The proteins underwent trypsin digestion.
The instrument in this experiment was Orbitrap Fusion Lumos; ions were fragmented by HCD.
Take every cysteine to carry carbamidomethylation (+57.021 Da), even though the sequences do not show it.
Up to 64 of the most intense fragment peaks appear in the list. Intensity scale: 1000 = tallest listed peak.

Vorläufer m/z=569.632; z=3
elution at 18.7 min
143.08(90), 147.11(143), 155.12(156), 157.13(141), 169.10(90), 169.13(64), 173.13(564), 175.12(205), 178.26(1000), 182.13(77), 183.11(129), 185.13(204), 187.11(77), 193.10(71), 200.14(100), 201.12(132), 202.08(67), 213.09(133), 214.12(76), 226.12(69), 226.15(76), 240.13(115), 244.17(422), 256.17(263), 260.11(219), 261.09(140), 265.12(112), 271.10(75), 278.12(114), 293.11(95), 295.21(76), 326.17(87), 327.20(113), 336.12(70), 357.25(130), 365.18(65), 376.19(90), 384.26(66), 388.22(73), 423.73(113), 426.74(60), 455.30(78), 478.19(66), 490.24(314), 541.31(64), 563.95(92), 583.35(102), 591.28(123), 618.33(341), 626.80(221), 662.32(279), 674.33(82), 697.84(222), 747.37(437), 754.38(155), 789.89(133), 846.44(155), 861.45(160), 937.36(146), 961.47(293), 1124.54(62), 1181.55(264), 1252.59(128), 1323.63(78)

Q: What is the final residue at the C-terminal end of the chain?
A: R (arginine).

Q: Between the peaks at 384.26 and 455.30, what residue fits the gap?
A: Peak-to-peak difference 71.04; matches alanine (A), residue mass 71.04.

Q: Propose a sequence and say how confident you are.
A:
* KALAAAGYDVEKNNSR, 0.99

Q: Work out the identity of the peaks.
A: 143.08 [internal-AA] | 157.13 [internal-AL-CO] | 175.12 [y_1] | 182.13 [b_2-H2O] | 183.11 [b_2-NH3] | 185.13 [internal-AL] | 200.14 [b_2] | 202.08 [internal-NS] | 214.12 [internal-AAA] | 256.17 [internal-ALA] | 295.21 [b_3-H2O] | 327.20 [internal-ALAA] | 336.12 [internal-GYD] | 365.18 [y_6-H2O 2+] | 376.19 [y_3] | 384.26 [b_4] | 423.73 [y_7 2+] | 455.30 [b_5] | 490.24 [y_4] | 563.95 [precursor-NH3 3+] | 583.35 [b_7] | 591.28 [y_10 2+] | 618.33 [y_5] | 626.80 [y_11 2+] | 662.32 [y_12 2+] | 697.84 [y_13 2+] | 747.37 [y_6] | 754.38 [y_14 2+] | 789.89 [y_15 2+] | 846.44 [y_7] | 861.45 [b_9] | 961.47 [y_8] | 1124.54 [y_9] | 1181.55 [y_10] | 1252.59 [y_11] | 1323.63 [y_12]

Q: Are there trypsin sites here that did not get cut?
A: The number of missed sites is 2: after K1 and K12.